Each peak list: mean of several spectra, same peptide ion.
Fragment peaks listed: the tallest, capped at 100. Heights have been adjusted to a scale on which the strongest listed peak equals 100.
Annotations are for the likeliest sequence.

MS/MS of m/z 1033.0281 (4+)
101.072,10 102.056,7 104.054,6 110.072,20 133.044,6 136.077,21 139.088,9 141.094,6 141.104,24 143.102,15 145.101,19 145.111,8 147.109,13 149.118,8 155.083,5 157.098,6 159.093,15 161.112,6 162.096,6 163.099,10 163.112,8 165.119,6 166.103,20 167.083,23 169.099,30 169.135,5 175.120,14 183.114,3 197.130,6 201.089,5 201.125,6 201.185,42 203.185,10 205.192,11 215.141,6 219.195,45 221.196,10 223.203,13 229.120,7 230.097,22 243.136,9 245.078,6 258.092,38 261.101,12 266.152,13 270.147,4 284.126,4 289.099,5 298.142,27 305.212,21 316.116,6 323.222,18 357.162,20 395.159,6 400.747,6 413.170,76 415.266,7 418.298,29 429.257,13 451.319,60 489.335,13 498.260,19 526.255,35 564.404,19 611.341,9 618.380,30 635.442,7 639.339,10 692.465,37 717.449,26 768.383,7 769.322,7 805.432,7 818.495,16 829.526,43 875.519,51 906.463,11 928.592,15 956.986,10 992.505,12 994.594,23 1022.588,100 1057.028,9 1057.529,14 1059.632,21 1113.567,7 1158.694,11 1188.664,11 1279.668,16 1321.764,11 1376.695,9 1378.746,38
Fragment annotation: 451.319 (y1), 564.404 (y2), 635.442 (y3), 692.465 (y4), 829.526 (y5), 415.266 (y5^2), 928.592 (y6), 1059.632 (y7), 1158.694 (y8), 1321.764 (y9), 805.432 (y12^2), 906.463 (y14^2), 956.986 (y15^2), 992.505 (y16^2), 1057.028 (y17^2), 1113.567 (y18^2), 418.298 (b1), 489.335 (b2), 618.380 (b3), 717.449 (b4), 818.495 (b5), 875.519 (b6), 1022.588 (b7), 1279.668 (b9), 1378.746 (b10), 994.594 (a7), 141.104 (int(PA-28)), 169.099 (int(PA)), 169.135 (int(VP-28)), 183.114 (int(VT-18)), 197.130 (int(VP)), 201.089 (int(AE)), 201.125 (int(VT)), 215.141 (int(IE-28)), 229.120 (int(EV)), 230.097 (int(PC(cam)-28)), 243.136 (int(IE)), 245.078 (int(ED)), 258.092 (int(PC(cam))), 289.099 (int(C(cam)GA)), 298.142 (int(PAE)), 316.116 (int(AED)), 357.162 (int(PC(cam)V)), 413.170 (int(PAED)), 526.255 (int(PAEDL)), 639.339 (int(PAEDLI)), 102.056 (immonium E), 104.054 (immonium M), 110.072 (immonium H), 133.044 (immonium C(cam)), 136.077 (immonium Y), 305.212 (cleaved tag), 1057.529 (y17^2 13C)
Possible sequences:
#1 (itraq8)-LAEVTGFPC(cam)VPAEDLIEATSDC(cam)GAYVMVHGALK(itraq8) - secure
Mods: an iTRAQ 8-plex tag on the N-terminus, carbamidomethylation on C9, carbamidomethylation on C22 and an iTRAQ 8-plex tag on K33 | Molecular formula: C168[13C]14H290N44[15N]2O56S3 | Calculated monoisotopic mass: 4128.0831 Da | Source protein: Aspartate ammonia-lyase (aspA, P0AC38) | Location: 253-285 | Protein's organism: Escherichia coli

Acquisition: Sample: Escherichia coli. Precursor fragmentation: HCD.